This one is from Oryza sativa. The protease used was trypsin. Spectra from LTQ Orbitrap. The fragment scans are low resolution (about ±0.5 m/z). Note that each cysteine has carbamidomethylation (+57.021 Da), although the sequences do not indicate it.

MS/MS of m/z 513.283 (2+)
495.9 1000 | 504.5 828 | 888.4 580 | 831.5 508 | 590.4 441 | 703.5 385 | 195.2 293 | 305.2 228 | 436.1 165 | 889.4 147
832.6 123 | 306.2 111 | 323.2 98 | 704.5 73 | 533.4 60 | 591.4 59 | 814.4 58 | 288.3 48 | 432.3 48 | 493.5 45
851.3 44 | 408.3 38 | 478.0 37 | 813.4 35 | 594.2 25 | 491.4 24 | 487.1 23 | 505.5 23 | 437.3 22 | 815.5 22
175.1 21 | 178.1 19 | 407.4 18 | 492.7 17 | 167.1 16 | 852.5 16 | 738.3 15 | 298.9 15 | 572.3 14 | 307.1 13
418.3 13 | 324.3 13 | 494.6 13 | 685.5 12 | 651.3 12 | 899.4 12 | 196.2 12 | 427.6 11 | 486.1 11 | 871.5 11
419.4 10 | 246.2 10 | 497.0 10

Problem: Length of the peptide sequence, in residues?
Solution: Its length is 10 residues.

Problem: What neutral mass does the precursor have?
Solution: 1024.551 Da = 2 × (m/z − 1.00728).

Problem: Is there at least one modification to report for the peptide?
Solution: Nope.

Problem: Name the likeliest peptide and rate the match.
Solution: HGQLGTGSLR
Confidence in the match: 0.99

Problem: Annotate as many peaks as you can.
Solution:
175.1	y1+
288.3	y2+
432.3	y4+
533.4	y5+
590.4	y6+
703.5	y7+
831.5	y8+
888.4	y9+
195.2	b2+
323.2	b3+
436.1	b4+
493.5	b5+
594.2	b6+
851.3	b9+
813.4	y8-H2O+
814.4	y8-NH3+
305.2	b3-H2O+
408.3	a4+
504.5	precursor-H2O++
494.6	b5+ iso1
591.4	y6+ iso1
704.5	y7+ iso1
815.5	y8-NH3+ iso1
832.6	y8+ iso1
852.5	b9+ iso1
889.4	y9+ iso1

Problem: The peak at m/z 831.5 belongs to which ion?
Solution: Identity of m/z 831.5: y8+ - the last 8 residues (QLGTGSLR), charge 1+.

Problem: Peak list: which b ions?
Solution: b2, b3, b4, b5, b6 and b9.

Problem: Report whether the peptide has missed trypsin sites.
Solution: There are none.

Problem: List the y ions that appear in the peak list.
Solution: y1, y2, y4, y5, y6, y7, y8 and y9.